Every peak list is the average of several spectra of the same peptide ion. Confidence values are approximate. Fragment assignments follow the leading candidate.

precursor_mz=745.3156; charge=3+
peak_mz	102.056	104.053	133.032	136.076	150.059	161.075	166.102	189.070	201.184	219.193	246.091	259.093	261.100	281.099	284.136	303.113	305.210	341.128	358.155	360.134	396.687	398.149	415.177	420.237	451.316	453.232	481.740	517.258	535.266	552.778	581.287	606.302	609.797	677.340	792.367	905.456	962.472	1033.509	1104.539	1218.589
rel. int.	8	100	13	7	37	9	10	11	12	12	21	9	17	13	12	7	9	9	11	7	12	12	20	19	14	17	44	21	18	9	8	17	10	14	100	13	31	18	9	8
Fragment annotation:
mz,ion
104.053,imm. M
150.059,y_1
161.075,internal GM-28
189.070,internal GM
246.091,internal GGM
281.099,y_2
303.113,internal GGMG
305.210,tag ion
420.237,b_1
517.258,b_2-18
535.266,b_2
606.302,b_3
677.340,b_4
792.367,b_5
905.456,b_6
962.472,b_7
1033.509,b_8
1104.539,b_9
1218.589,b_11
Top candidate: [iTRAQ8plex]-N[Deamidated]DAADLGAAGGMGGMGGMGGMM
ID confidence: high, 99%
Calculated mass: 2232.9249 Da
Matched intensity: 64%
Bonds covered: 12 of 21
Protein match: Chaperonin GroEL (groEL, P0A6F5)
Location: 527-548
Order not fixed by the main ion series: M12-G20

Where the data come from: Derived from Escherichia coli. Fragmentation technique: HCD.